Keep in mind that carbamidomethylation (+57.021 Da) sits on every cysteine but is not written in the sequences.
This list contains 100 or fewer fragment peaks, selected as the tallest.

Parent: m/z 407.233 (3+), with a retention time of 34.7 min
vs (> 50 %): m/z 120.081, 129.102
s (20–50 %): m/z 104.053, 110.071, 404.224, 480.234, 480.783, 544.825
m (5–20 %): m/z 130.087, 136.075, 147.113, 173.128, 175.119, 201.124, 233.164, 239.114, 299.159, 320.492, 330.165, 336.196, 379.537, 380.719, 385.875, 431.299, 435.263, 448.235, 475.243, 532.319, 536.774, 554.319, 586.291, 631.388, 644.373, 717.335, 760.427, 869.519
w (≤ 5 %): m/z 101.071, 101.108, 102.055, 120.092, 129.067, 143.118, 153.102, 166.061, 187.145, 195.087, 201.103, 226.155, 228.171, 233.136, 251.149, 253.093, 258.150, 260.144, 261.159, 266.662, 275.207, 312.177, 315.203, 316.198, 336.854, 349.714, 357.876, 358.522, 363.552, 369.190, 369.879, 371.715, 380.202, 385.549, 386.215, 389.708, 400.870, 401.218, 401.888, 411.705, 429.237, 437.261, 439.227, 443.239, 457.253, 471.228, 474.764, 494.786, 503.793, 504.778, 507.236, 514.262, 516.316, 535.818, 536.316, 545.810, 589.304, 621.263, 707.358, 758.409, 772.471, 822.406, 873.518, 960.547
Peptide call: MKSIEVKGTAR [confident, 99%]
Formula: C51H94N16O16S; Theoretical neutral mass: 1218.6754 Da; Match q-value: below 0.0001; Neutral mass: 1218.677 Da; Residues whose order the peaks leave open: G8-A10
Annotated peaks: 175.119 y1 | 404.224 y4 | 532.319 y5 | 266.662 y5++ | 631.388 y6 | 316.198 y6++ | 760.427 y7 | 380.719 y7++ | 873.518 y8 | 437.261 y8++ | 960.547 y9 | 544.825 y10++ | 363.552 y10+++ | 260.144 b2 | 589.304 b5 | 386.215 y4-H2O | 258.150 y5-NH3++ | 371.715 y7-H2O++ | 535.818 y10-H2O++ | 536.316 y10-NH3++ | 330.165 int. SIE | 429.237 int. SIEV | 101.108 immonium K | 102.055 immonium E | 104.053 immonium M

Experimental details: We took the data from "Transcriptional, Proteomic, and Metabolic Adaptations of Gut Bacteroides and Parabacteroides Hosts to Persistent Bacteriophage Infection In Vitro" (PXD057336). Enzyme: trypsin. Instrument used: Orbitrap Exploris 480. Fragmentation used: HCD.